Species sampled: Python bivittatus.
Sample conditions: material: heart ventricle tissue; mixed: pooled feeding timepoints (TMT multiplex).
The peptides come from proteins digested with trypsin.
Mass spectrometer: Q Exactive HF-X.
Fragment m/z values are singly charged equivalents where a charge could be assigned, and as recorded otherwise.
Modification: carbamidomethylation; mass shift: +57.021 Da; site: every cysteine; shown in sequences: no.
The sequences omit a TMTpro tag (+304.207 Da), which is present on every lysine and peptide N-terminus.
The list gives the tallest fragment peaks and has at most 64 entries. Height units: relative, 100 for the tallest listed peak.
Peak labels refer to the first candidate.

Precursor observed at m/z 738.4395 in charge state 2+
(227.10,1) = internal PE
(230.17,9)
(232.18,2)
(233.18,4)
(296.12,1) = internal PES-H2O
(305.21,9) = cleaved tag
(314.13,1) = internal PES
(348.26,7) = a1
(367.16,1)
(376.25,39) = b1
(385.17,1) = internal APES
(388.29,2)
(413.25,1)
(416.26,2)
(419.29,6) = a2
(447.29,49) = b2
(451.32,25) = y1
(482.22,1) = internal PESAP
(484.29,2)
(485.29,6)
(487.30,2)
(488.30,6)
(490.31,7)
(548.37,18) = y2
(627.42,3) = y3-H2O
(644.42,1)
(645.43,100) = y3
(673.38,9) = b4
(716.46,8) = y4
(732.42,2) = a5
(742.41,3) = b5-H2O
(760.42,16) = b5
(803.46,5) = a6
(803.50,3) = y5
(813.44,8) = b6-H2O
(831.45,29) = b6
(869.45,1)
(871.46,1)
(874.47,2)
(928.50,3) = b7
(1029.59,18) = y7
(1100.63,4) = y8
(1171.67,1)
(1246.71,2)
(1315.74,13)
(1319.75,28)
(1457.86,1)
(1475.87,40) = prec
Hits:
1. AAPESAPPK (prob. 99%)
Formula: C54[13C]14H112N12[15N]4O19 | Calculated monoisotopic mass: 1474.8641 Da | Error: +0.3 ppm | Share of listed intensity explained: 81% | Backbone bonds with an ion: 7 of 8 | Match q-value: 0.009 | Taxon: Python bivittatus | Precursor neutral mass: 1474.864 Da | Termini: one end was not made by the enzyme | Stretches of unproven order: P3-E4